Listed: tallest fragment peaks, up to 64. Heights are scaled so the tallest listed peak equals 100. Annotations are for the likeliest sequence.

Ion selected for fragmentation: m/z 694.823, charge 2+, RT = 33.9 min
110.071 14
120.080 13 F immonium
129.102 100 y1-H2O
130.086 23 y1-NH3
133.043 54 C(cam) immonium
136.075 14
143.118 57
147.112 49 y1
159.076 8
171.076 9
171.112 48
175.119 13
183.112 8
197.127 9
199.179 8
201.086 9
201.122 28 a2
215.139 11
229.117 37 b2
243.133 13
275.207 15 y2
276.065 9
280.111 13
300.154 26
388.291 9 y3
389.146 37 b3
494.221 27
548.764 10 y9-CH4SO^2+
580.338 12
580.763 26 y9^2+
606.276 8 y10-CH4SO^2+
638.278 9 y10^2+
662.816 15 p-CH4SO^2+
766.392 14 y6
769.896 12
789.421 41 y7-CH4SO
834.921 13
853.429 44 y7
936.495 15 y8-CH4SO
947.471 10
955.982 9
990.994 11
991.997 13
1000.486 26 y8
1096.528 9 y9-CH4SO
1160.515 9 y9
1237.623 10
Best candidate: LDC(cam)FSAC(cam)M(ox)LKK
How sure: very strong
Formula: C58H97N15O18S3; Calculated mass: 1387.6298 Da; Neutral mass: 1387.631 Da

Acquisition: Species of origin: Nasonia vitripennis. Protein digestion was performed with trypsin. Data were collected on Q Exactive HF.